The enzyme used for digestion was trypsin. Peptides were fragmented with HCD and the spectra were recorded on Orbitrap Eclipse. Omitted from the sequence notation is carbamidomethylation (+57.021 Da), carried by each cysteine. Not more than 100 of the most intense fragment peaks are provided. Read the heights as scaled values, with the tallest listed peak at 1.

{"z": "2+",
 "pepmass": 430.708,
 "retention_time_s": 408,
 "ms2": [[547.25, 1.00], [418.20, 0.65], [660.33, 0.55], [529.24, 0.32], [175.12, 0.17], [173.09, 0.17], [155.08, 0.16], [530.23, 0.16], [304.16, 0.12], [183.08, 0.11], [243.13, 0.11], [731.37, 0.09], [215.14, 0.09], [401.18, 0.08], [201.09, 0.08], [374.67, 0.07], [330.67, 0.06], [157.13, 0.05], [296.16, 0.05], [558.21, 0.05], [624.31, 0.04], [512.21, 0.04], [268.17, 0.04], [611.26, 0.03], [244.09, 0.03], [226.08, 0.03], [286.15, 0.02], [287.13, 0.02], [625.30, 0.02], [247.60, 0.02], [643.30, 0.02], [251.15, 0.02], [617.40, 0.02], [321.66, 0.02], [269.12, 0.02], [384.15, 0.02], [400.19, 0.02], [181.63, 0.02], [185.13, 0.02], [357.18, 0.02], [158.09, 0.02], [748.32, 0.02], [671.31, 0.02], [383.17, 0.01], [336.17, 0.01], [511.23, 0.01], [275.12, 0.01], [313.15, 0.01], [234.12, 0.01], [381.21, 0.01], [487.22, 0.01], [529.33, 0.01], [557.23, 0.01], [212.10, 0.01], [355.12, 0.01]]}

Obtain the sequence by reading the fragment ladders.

The precursor ion (m/z 430.708, charge 2+) has a neutral mass of 859.401 Da.

In the y series, reading runs from the C-terminus and begins at water plus a proton (19.018):
y1 175.12: +156.10 = R
y2 304.16: +129.04 = E
y3 418.20: +114.04 = N
y4 547.25: +129.05 = E
y5 660.33: +113.08 = L/I
y6 731.37: +71.04 = A
Final y -> MH+: 129.04 = E

Match = EALENER, mass (calc.) = 859.404 Da. These steps cannot tell L from I.

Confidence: 0.99
Labelled peaks:
ion	m/z
y1 +R	175.12
y2 +E	304.16
y3 +N	418.20
y4 +E	547.25
y5 +L	660.33
y5++	330.67
y6 +A	731.37
b2 +EA	201.09
y1-NH3	158.09
y2-H2O	286.15
y2-NH3	287.13
y3-H2O	400.19
y3-NH3	401.18
y4-H2O	529.24
y5-NH3	643.30
y5-H2O++	321.66
y6-H2O++	357.18
b2-H2O	183.08
b3-H2O	296.16
a2	173.09
internal AL-CO	157.13
internal AL	185.13
internal LE-CO	215.14
internal EN-H2O	226.08
internal LE	243.13
internal EN	244.09